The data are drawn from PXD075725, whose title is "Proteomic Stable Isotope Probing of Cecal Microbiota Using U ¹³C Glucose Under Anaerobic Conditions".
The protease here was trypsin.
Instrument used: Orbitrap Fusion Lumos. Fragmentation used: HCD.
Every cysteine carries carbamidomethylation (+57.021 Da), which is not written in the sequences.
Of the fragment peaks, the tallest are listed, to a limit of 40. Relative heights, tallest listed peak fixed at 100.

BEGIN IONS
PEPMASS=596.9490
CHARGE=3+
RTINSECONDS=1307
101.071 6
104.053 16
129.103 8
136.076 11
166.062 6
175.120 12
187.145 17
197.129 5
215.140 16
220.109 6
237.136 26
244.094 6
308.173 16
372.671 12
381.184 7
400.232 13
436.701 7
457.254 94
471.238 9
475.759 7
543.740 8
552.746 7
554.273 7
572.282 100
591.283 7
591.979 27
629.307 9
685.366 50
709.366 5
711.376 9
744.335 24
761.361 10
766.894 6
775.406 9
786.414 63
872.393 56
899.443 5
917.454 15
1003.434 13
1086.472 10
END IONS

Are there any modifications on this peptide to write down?
Modifications to report: none.

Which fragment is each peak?
175.120  y1
400.232  y3
457.254  y4
685.366  y6
786.414  y7
917.454  y8
237.136  b2
308.173  b3
471.238  b4
572.282  b5
629.307  b6
744.335  b7
372.671  b7++
872.393  b8
436.701  b8++
1003.434  b9
552.746  b10++
899.443  y8-H2O
554.273  b5-H2O
1086.472  b10-H2O
543.740  b10-H2O++
187.145  TL-CO internal
197.129  TL-H2O internal
215.140  TL internal
244.094  DQ internal
101.071  imm(Q)
104.053  imm(M)
136.076  imm(Y)

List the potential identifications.
VHAYTGDQMTLDGPQR
Match confidence: firm
Alternative assignments: none in contention

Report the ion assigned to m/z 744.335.
m/z 744.335 represents b7, namely the first 7 residues (VHAYTGD), charge 1+.

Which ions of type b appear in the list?
b2, b3, b4, b5, b6, b7, b8, b9 and b10.

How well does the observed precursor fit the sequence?
Calculated m/z 596.9493 implies an error of -0.5 ppm.

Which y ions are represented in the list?
y1, y3, y4, y6, y7 and y8.